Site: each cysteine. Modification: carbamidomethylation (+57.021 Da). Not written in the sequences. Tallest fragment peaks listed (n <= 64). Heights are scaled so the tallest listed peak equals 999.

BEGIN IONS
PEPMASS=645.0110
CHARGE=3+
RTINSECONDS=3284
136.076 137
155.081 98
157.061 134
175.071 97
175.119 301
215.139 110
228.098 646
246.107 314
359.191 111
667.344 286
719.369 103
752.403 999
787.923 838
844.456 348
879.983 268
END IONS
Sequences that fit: {"SSALAGLSTVLVDCDLRR": 0.90}
Molecular formula: C80H141N25O28S | Monoisotopic mass: 1932.0099 Da | Share of listed intensity explained: 93% | Cleavages seen: 7 of 17 | Measured neutral mass: 1932.011 Da | Order not fixed by the main ion series: G6-L7, S8-D13, C14-R17
Matched peaks: 157.061 = b2-H2O, 175.071 = b2, 175.119 = y1, 228.098 = b3-H2O, 246.107 = b3, 359.191 = b4, 667.344 = y11++, 719.369 = y5, 752.403 = y13++, 787.923 = y14++, 844.456 = y15++, 879.983 = y16++

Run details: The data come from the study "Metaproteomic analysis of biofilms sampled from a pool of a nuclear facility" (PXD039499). Recorded for this sample: organism: biofilm bacterial community (Sphingomonas, Caulobacter, Acidovorax); material: biofilm scraped from pool wall; setting: storage pool for radioactive materials in a nuclear facility. The peptides result from digestion with trypsin. MS/MS acquired on Q Exactive HF.